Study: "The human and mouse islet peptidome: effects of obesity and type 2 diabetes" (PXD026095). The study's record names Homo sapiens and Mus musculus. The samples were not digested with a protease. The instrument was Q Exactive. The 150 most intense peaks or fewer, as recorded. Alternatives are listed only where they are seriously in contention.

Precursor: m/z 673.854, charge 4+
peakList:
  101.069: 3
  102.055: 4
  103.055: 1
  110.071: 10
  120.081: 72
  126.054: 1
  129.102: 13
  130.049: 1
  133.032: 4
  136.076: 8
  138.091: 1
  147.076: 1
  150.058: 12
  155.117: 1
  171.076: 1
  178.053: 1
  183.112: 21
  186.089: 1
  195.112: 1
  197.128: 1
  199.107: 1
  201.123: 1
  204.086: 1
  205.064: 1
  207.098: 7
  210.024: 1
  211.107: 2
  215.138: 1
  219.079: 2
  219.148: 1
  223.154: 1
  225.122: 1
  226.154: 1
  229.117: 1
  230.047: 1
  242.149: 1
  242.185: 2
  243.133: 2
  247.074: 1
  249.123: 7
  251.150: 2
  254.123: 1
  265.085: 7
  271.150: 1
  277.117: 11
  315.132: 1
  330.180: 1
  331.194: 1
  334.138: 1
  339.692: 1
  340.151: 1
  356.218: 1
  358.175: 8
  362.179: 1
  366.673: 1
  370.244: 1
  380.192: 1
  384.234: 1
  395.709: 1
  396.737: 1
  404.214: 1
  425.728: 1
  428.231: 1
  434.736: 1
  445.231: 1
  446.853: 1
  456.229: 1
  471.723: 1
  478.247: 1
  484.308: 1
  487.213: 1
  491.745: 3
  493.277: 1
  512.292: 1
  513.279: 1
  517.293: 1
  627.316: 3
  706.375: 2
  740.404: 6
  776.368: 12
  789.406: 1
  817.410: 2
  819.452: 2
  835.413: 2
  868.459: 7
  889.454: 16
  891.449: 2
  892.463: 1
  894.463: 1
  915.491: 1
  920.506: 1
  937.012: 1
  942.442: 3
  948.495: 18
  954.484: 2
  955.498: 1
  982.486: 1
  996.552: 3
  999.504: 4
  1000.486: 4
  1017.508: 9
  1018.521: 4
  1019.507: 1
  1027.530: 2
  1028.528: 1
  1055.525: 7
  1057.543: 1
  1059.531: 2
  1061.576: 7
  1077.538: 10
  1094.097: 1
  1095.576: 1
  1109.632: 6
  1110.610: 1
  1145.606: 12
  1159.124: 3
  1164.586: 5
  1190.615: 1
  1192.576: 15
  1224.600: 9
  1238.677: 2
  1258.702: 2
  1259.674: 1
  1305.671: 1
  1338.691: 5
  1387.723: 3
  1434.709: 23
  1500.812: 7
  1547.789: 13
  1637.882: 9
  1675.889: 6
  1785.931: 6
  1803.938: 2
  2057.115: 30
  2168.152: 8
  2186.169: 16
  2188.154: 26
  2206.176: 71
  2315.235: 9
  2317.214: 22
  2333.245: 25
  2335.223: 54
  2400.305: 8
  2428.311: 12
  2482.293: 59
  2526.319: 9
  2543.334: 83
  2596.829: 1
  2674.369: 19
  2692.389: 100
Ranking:
1) (pyro)-QVFEGQNRIHLEIKQLNRQLDM - 99%
Chemical formula: C117H190N36O35S
Monoisotopic mass: 2691.3915 Da
Backbone bonds with an ion: 16 of 21
Residues whose order the peaks leave open: Q1-V2, G5-R8, N17-R18
Interpreted peaks: 150.058 [y1]; 265.085 [y2]; 776.368 [y6]; 889.454 [y7]; 445.231 [y7(2+)]; 1017.508 [y8]; 1145.606 [y9]; 1258.702 [y10]; 1387.723 [y11]; 1500.812 [y12]; 1637.882 [y13]; 2206.176 [y18]; 2335.223 [y19]; 2482.293 [y20]; 211.107 [b2]; 358.175 [b3]; 487.213 [b4]; 942.442 [b8]; 471.723 [b8(2+)]; 1055.525 [b9]; 1192.576 [b10]; 1305.671 [b11]; 1434.709 [b12]; 1547.789 [b13]; 1675.889 [b14]; 1803.938 [b15]; 1094.097 [b18(2+)]; 2315.235 [b19]; 2428.311 [b20]; 2543.334 [b21]; 247.074 [y2-H2O]; 999.504 [y8-H2O]; 1000.486 [y8-NH3]; 2188.154 [y18-H2O]; 2317.214 [y19-H2O]; 1159.124 [y19-H2O(2+)]; 1785.931 [b15-H2O]; 2526.319 [b21-NH3]; 183.112 [a2]; 330.180 [a3]; 1027.530 [a9]; 1164.586 [a10]; 2400.305 [a20]; 2692.389 [precursor]; 201.123 [internal LD-CO]; 215.138 [internal LE-CO]; 223.154 [internal IH-CO]; 225.122 [internal LE-H2O]; 229.117 [internal LD]; 242.149 [internal QL]; 242.185 [internal IK]; 243.133 [internal LE]; 249.123 [internal FE-CO]; 251.150 [internal IH]; 271.150 [internal NR]; 277.117 [internal FE]; 315.132 [internal EGQ]; 334.138 [internal FEG]; 356.218 [internal LEI]; 362.179 [internal HLE-H2O]; 370.244 [internal IKQ]; 380.192 [internal HLE]; 384.234 [internal NRI]; 456.229 [internal GQNR]; 484.308 [internal LEIK]; 493.277 [internal IHLE]; 512.292 [internal QNRI]; 513.279 [internal RQLD]; 101.069 [imm. Q]; 102.055 [imm. E]; 110.071 [imm. H]; 120.081 [imm. F]; 1028.528 [a9 isotope]